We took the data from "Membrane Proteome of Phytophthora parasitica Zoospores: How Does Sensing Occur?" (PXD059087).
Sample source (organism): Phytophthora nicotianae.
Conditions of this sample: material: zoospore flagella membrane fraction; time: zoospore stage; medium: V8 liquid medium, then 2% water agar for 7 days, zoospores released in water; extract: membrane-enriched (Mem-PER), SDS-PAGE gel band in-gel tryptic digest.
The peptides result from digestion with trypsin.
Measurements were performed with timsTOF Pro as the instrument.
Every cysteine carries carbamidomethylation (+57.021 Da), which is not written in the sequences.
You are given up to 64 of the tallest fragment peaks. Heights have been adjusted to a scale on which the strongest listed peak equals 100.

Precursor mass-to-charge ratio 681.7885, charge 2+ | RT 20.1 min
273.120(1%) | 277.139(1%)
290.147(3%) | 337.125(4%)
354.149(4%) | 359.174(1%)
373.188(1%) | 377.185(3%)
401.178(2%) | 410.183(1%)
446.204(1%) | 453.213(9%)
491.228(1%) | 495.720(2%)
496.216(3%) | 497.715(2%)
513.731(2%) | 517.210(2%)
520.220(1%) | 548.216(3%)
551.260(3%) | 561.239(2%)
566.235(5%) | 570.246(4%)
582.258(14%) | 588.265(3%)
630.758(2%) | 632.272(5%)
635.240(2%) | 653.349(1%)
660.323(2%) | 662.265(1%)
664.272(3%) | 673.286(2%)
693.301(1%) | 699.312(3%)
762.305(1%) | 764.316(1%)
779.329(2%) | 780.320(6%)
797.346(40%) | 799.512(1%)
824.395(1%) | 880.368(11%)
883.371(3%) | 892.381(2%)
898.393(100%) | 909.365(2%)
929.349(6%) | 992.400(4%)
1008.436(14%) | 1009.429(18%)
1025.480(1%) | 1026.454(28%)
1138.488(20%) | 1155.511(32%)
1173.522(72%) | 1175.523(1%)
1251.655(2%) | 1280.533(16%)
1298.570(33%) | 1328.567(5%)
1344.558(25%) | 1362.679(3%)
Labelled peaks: y2 = 290.147 | y3 = 453.213 | y4 = 582.258 | y6 = 797.346 | y7 = 898.393 | y8 = 1026.454 | y8^2 = 513.731 | y9 = 1173.522 | b2 = 337.125 | b4 = 566.235 | y2-NH3 = 273.120 | y6-H2O = 779.329 | y6-NH3 = 780.320 | y8-H2O = 1008.436 | y8-NH3 = 1009.429 | y9-H2O = 1155.511 | b4-H2O = 548.216 | b5-H2O = 662.265 | internal-FQT-H2O = 359.174 | internal-FQT = 377.185 | internal-FQTN = 491.228
Call: [Acetyl]-M[Oxidation]FQTNTEYDR 0.99
PTMs: acetylation on the N-terminus and oxidation on M1 | Formula: C57H83N15O22S | Calculated monoisotopic mass: 1361.5558 Da | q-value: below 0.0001 | Neutral mass: 1361.562 Da